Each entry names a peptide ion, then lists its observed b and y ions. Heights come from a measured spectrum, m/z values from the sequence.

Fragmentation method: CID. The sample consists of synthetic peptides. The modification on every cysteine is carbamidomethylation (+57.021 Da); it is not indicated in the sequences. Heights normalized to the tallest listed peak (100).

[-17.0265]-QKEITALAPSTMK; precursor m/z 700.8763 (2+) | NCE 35
- [240.1343, 10%] <b(2)>
- [278.1533, 1%] <y(2)>
- [369.1768, 12%] <b(3)>
- [379.2010, 4%] <y(3)>
- [466.2330, 3%] <y(4)>
- [482.2609, 26%] <b(4)>
- [511.7795, 1%] <b(10)^2>
- [563.2858, 80%] <y(5)>
- [581.3128, 3%] <y(11)^2>
- [583.3086, 9%] <b(5)>
- [627.8235, 1%] <b(12)^2>
- [634.3229, 100%] <y(6)>
- [654.3457, 15%] <b(6)>
- [747.4069, 54%] <y(7)>
- [767.4298, 29%] <b(7)>
- [818.4440, 62%] <y(8)>
- [838.4669, 25%] <b(8)>
- [919.4918, 89%] <y(9)>
- [935.5197, 1%] <b(9)>
- [1032.5758, 16%] <y(10)>
- [1123.5994, 1%] <b(11)>
- [1161.6184, 10%] <y(11)>
- [1254.6399, 4%] <b(12)>

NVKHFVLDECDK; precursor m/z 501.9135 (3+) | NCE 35
- [214.1186, 1%] <b(2)>
- [240.1399, 2%] <b(4)^2>
- [262.1397, 2%] <y(2)>
- [276.1101, 2%] <y(4)^2>
- [313.6741, 12%] <b(5)^2>
- [333.6236, 2%] <y(5)^2>
- [342.2136, 7%] <b(3)>
- [363.2083, 70%] <b(6)^2>
- [390.1656, 18%] <y(6)^2>
- [419.7503, 31%] <b(7)^2>
- [422.1704, 10%] <y(3)>
- [439.6998, 5%] <y(7)^2>
- [477.2638, 22%] <b(8)^2>
- [479.2725, 29%] <b(4)>
- [513.2341, 2%] <y(8)^2>
- [541.7851, 4%] <b(9)^2>
- [551.2130, 22%] <y(4)>
- [581.7635, 14%] <y(9)^2>
- [621.8004, 4%] <b(10)^2>
- [626.3409, 22%] <b(5)>
- [645.8110, 2%] <y(10)^2>
- [666.2399, 60%] <y(5)>
- [679.3139, 8%] <b(11)^2>
- [695.3452, 40%] <y(11)^2>
- [725.4093, 34%] <b(6)>
- [779.3240, 100%] <y(6)>
- [838.4934, 3%] <b(7)>
- [878.3924, 9%] <y(7)>

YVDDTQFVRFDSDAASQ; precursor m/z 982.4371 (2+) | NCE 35
- [378.1660, 1%] <b(3)>
- [493.1929, 3%] <b(4)>
- [594.2406, 5%] <b(5)>
- [685.8204, 2%] <y(12)^2>
- [722.2991, 9%] <b(6)>
- [736.3442, 2%] <y(13)^2>
- [794.8494, 1%] <b(13)^2>
- [840.3370, 2%] <y(8)>
- [851.3712, 13%] <y(15)^2>
- [865.8865, 1%] <b(15)^2>
- [869.3676, 18%] <b(7)>
- [900.9054, 2%] <y(16)^2>
- [909.4025, 2%] <b(16)^2>
- [968.4360, 19%] <b(8)>
- [996.4381, 100%] <y(9)>
- [1095.5065, 46%] <y(10)>
- [1242.5750, 36%] <y(11)>
- [1370.6335, 10%] <y(12)>
- [1471.6812, 5%] <y(13)>
- [1586.7081, 3%] <y(14)>
- [1701.7351, 3%] <y(15)>

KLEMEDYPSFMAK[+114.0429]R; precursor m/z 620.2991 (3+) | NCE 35
- [175.1190, 1%] <y(1)>
- [242.1863, 2%] <b(2)>
- [244.6506, 2%] <y(3)^2>
- [310.1709, 10%] <y(4)^2>
- [371.2289, 3%] <b(3)>
- [383.7051, 17%] <y(5)^2>
- [417.2568, 21%] <y(2)>
- [427.2211, 2%] <y(6)^2>
- [455.2048, 2%] <b(7)^2>
- [475.7475, 100%] <y(7)^2>
- [488.2939, 70%] <y(3)>
- [502.2694, 4%] <b(4)>
- [503.7311, 6%] <b(8)^2>
- [547.2471, 9%] <b(9)^2>
- [557.2791, 41%] <y(8)^2>
- [631.3120, 5%] <b(5)>
- [679.3139, 2%] <y(10)^2>
- [686.3016, 9%] <b(11)^2>
- [721.8202, 8%] <b(12)^2>
- [744.8341, 4%] <y(11)^2>
- [746.3389, 53%] <b(6)>
- [766.4028, 30%] <y(5)>
- [809.3554, 6%] <y(12)^2>
- [842.8891, 9%] <b(13)^2>
- [853.4349, 22%] <y(6)>
- [865.8975, 10%] <y(13)^2>
- [909.4022, 66%] <b(7)>
- [950.4877, 13%] <y(7)>
- [1093.4871, 16%] <b(9)>
- [1240.5554, 10%] <b(10)>

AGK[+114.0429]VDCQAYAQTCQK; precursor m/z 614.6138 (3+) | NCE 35
- [275.1714, 2%] <y(2)>
- [332.6578, 2%] <y(5)^2>
- [368.1763, 7%] <y(6)^2>
- [371.2037, 17%] <b(3)>
- [373.1685, 2%] <b(6)^2>
- [435.2020, 21%] <y(3)>
- [437.1978, 17%] <b(7)^2>
- [449.7080, 32%] <y(7)^2>
- [470.2722, 33%] <b(4)>
- [472.7164, 62%] <b(8)^2>
- [485.2266, 13%] <y(8)^2>
- [536.2497, 51%] <y(4)>
- [549.2559, 4%] <y(9)^2>
- [554.2480, 74%] <b(9)^2>
- [585.2991, 14%] <b(5)>
- [589.7666, 49%] <b(10)^2>
- [629.2712, 14%] <y(10)^2>
- [653.7959, 39%] <b(11)^2>
- [664.3083, 67%] <y(5)>
- [686.7847, 24%] <y(11)^2>
- [704.3197, 22%] <b(12)^2>
- [735.3454, 100%] <y(6)>
- [736.3188, 45%] <y(12)^2>
- [745.3298, 10%] <b(6)>
- [784.3350, 5%] <b(13)^2>
- [848.3643, 25%] <b(14)^2>
- [857.3878, 5%] <y(13)^2>
- [873.3883, 10%] <b(7)>
- [885.8985, 3%] <y(14)^2>
- [898.4088, 68%] <y(7)>
- [944.4254, 26%] <b(8)>
- [969.4459, 16%] <y(8)>
- [1107.4888, 8%] <b(9)>
- [1178.5259, 4%] <b(10)>

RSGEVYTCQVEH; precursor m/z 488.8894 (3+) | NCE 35
- [156.0768, 11%] <y(1)>
- [285.1194, 11%] <y(2)>
- [336.6421, 26%] <y(5)^2>
- [346.6718, 26%] <b(6)^2>
- [384.1878, 16%] <y(3)>
- [387.1660, 89%] <y(6)^2>
- [397.1956, 74%] <b(7)^2>
- [430.2045, 21%] <b(4)>
- [468.6976, 63%] <y(7)^2>
- [477.2109, 100%] <b(8)^2>
- [512.2463, 21%] <y(4)>
- [529.2729, 79%] <b(5)>
- [541.2402, 16%] <b(9)^2>
- [582.7531, 11%] <y(9)^2>
- [590.7744, 26%] <b(10)^2>
- [655.2957, 26%] <b(11)^2>
- [672.2770, 53%] <y(5)>
- [692.3362, 42%] <b(6)>
- [773.3246, 47%] <y(6)>
- [793.3839, 5%] <b(7)>

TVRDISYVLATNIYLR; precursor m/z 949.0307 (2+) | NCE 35
- [288.2030, 3%] <y(2)>
- [357.2245, 15%] <b(3)>
- [451.2664, 12%] <y(3)>
- [467.7533, 3%] <b(8)^2>
- [472.2514, 44%] <b(4)>
- [482.2847, 2%] <y(8)^2>
- [524.2953, 9%] <b(9)^2>
- [559.8138, 4%] <b(10)^2>
- [564.3504, 12%] <y(4)>
- [585.3355, 11%] <b(5)>
- [610.3377, 4%] <b(11)^2>
- [613.3506, 3%] <y(10)^2>
- [656.8666, 4%] <y(11)^2>
- [667.3591, 4%] <b(12)^2>
- [672.3675, 11%] <b(6)>
- [678.3933, 19%] <y(5)>
- [713.4086, 5%] <y(12)^2>
- [723.9012, 30%] <b(13)^2>
- [770.9221, 5%] <y(13)^2>
- [779.4410, 39%] <y(6)>
- [805.4329, 6%] <b(14)^2>
- [835.4308, 25%] <b(7)>
- [848.9727, 37%] <y(14)^2>
- [850.4781, 69%] <y(7)>
- [898.5069, 19%] <y(15)^2>
- [934.4993, 55%] <b(8)>
- [963.5622, 78%] <y(8)>
- [1047.5834, 46%] <b(9)>
- [1062.6306, 64%] <y(9)>
- [1118.6205, 32%] <b(10)>
- [1219.6681, 14%] <b(11)>
- [1225.6940, 51%] <y(10)>
- [1312.7260, 100%] <y(11)>
- [1333.7111, 29%] <b(12)>
- [1425.8101, 84%] <y(12)>
- [1446.7952, 24%] <b(13)>
- [1540.8369, 62%] <y(13)>
- [1609.8584, 15%] <b(14)>
- [1696.9381, 2%] <y(14)>
- [1722.9425, 44%] <b(15)>

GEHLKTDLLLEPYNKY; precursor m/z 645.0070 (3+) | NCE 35
- [310.1761, 3%] <y(2)>
- [324.1302, 2%] <b(3)>
- [342.6712, 13%] <y(5)^2>
- [391.1956, 2%] <b(7)^2>
- [407.1925, 2%] <y(6)^2>
- [424.2191, 5%] <y(3)>
- [437.2143, 4%] <b(4)>
- [447.7376, 6%] <b(8)^2>
- [463.7346, 5%] <y(7)^2>
- [504.2797, 45%] <b(9)^2>
- [520.2766, 4%] <y(8)^2>
- [560.8217, 37%] <b(10)^2>
- [565.3093, 3%] <b(5)>
- [576.8186, 3%] <y(9)^2>
- [587.2824, 5%] <y(4)>
- [625.3430, 100%] <b(11)^2>
- [634.3321, 2%] <y(10)^2>
- [666.3569, 2%] <b(6)>
- [673.8694, 2%] <b(12)^2>
- [684.3351, 88%] <y(5)>
- [684.8559, 36%] <y(11)^2>
- [748.9034, 3%] <y(12)^2>
- [755.4010, 10%] <b(13)^2>
- [781.3839, 4%] <b(7)>
- [805.4454, 6%] <y(13)^2>
- [812.4225, 8%] <b(14)^2>
- [813.3777, 40%] <y(6)>
- [873.9749, 3%] <y(14)^2>
- [876.4700, 30%] <b(15)^2>
- [894.4680, 7%] <b(8)>
- [926.4618, 20%] <y(7)>
- [1007.5520, 15%] <b(9)>
- [1039.5459, 2%] <y(8)>
- [1120.6361, 7%] <b(10)>
- [1249.6787, 7%] <b(11)>

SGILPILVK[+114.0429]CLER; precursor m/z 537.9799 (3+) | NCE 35
- [258.1448, 13%] <b(3)>
- [304.1616, 1%] <y(2)>
- [371.2289, 7%] <b(4)>
- [410.2107, 4%] <y(5)^2>
- [459.7449, 3%] <y(6)^2>
- [516.2869, 4%] <y(7)^2>
- [518.3317, 2%] <b(9)^2>
- [572.8290, 1%] <y(8)^2>
- [577.2762, 2%] <y(4)>
- [581.3657, 1%] <b(6)>
- [621.3553, 100%] <y(9)^2>
- [677.8974, 42%] <y(10)^2>
- [694.4498, 2%] <b(7)>
- [734.4395, 23%] <y(11)^2>
- [762.9501, 3%] <y(12)^2>
- [819.4141, 1%] <y(5)>

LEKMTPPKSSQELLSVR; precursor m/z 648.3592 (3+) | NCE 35
- [243.1339, 3%] <b(2)>
- [361.2194, 7%] <y(3)>
- [371.2289, 4%] <b(3)>
- [399.2149, 1%] <b(7)^2>
- [463.2624, 2%] <b(8)^2>
- [474.3035, 9%] <y(4)>
- [502.2694, 15%] <b(4)>
- [506.7784, 3%] <b(9)^2>
- [509.7800, 2%] <y(9)^2>
- [550.2944, 2%] <b(10)^2>
- [587.3875, 11%] <y(5)>
- [603.3171, 30%] <b(5)>
- [614.3237, 6%] <b(11)^2>
- [622.3539, 15%] <y(11)^2>
- [670.8802, 100%] <y(12)^2>
- [678.8450, 3%] <b(12)^2>
- [700.3698, 2%] <b(6)>
- [716.4301, 9%] <y(6)>
- [721.4041, 64%] <y(13)^2>
- [735.3871, 5%] <b(13)^2>
- [786.9243, 46%] <y(14)^2>
- [791.9291, 5%] <b(14)^2>
- [797.4226, 2%] <b(7)>
- [835.4451, 5%] <b(15)^2>
- [844.4887, 6%] <y(7)>
- [850.9718, 30%] <y(15)^2>
- [884.9793, 2%] <b(16)^2>
- [915.4931, 2%] <y(16)^2>
- [925.5176, 2%] <b(8)>
- [931.5208, 4%] <y(8)>
- [1018.5527, 9%] <y(9)>
- [1243.7004, 2%] <y(11)>

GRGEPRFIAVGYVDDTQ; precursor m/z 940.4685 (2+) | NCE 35
- [400.1939, 22%] <b(4)>
- [492.7723, 2%] <b(9)^2>
- [542.3065, 2%] <b(10)^2>
- [652.3489, 5%] <b(12)^2>
- [653.3478, 3%] <b(6)>
- [701.8831, 3%] <b(13)^2>
- [740.3098, 1%] <y(6)>
- [759.3966, 64%] <b(14)^2>
- [797.3312, 1%] <y(7)>
- [800.4162, 7%] <b(7)>
- [816.9101, 100%] <b(15)^2>
- [867.4339, 10%] <b(16)^2>
- [896.3996, 6%] <y(8)>
- [913.5002, 2%] <b(8)>
- [967.4367, 6%] <y(9)>
- [984.5374, 1%] <b(9)>
- [1083.6058, 2%] <b(10)>
- [1480.7430, 25%] <y(13)>
- [1666.8071, 3%] <y(15)>

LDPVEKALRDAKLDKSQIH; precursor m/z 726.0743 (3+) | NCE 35
- [484.2514, 9%] <y(4)>
- [520.2984, 18%] <y(9)^2>
- [554.2820, 59%] <b(5)>
- [569.3168, 9%] <b(10)^2>
- [604.8353, 14%] <b(11)^2>
- [612.3464, 18%] <y(5)>
- [655.8624, 5%] <y(11)^2>
- [668.8828, 27%] <b(12)^2>
- [682.3770, 14%] <b(6)>
- [747.9230, 9%] <y(13)^2>
- [782.9383, 23%] <b(14)^2>
- [811.9705, 18%] <y(14)^2>
- [840.4574, 18%] <y(7)>
- [846.9858, 9%] <b(15)^2>
- [876.4918, 23%] <y(15)^2>
- [926.0260, 9%] <y(16)^2>
- [954.5311, 14%] <b(17)^2>
- [974.5524, 50%] <y(17)^2>
- [1011.0731, 100%] <b(18)^2>
- [1039.5895, 5%] <y(9)>
- [1137.6262, 14%] <b(10)>